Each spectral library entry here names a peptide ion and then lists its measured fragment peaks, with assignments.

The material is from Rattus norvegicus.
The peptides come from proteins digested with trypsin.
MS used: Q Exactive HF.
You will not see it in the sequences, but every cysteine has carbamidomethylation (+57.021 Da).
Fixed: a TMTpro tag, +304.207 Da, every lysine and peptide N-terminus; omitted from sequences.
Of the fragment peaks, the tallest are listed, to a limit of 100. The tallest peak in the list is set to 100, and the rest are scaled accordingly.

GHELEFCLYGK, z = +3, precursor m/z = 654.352
110.071 ... 2.4 <Imm-H>
116.017 ... 1.1
120.081 ... 7.0 <Imm-F>
136.076 ... 6.8 <Imm-Y>
165.102 ... 3.8
215.139 ... 1.3 <internal-EL-CO>
225.124 ... 1.0 <internal-EL-H2O>
230.170 ... 3.6
232.177 ... 1.1
233.180 ... 1.9
236.154 ... 4.7
243.134 ... 3.6 <internal-EL>
246.127 ... 6.2 <internal-CL-CO>
249.160 ... 1.6
274.122 ... 1.9 <internal-CL>
280.110 ... 1.1 <internal-FC-CO>
305.215 ... 3.1 <intact tag>
308.107 ... 3.8 <internal-FC>
314.171 ... 4.0
348.212 ... 1.4
362.209 ... 1.1 <b_4-H2O²⁺>
362.236 ... 3.5 <b_1>
370.713 ... 2.6
388.288 ... 1.8
419.139 ... 1.0 <internal-EFC-H2O>
435.235 ... 4.9
437.149 ... 1.3 <internal-EFC>
451.320 ... 9.0 <y_1>
471.300 ... 2.3 <a_2>
499.295 ... 31.2 <b_2>
507.339 ... 3.0
508.342 ... 48.0 <y_2>
566.283 ... 1.8
580.280 ... 1.3 <b_7-H2O²⁺>
600.343 ... 12.2 <a_3>
627.332 ... 1.3
628.338 ... 75.8 <b_3>
670.403 ... 3.2
671.405 ... 50.9 <y_3>
713.427 ... 10.1 <a_4>
741.422 ... 46.8 <b_4>
784.489 ... 17.1 <y_4>
842.469 ... 13.9 <a_5>
852.454 ... 4.0 <b_5-H2O>
870.464 ... 100.0 <b_5>
944.520 ... 9.2 <y_5>
971.528 ... 3.9
989.538 ... 10.2 <a_6>
999.523 ... 4.5 <b_6-H2O>
1017.533 ... 34.9 <b_6>
1034.559 ... 5.7
1068.544 ... 2.8
1086.555 ... 28.6
1091.590 ... 4.3 <y_6>
1146.628 ... 1.6
1149.568 ... 13.9 <a_7>
1151.643 ... 2.1
1177.563 ... 13.2 <b_7>
1220.632 ... 1.3 <y_7>
1290.646 ... 1.3 <b_8>
1307.765 ... 3.7
Estimated confidence: very high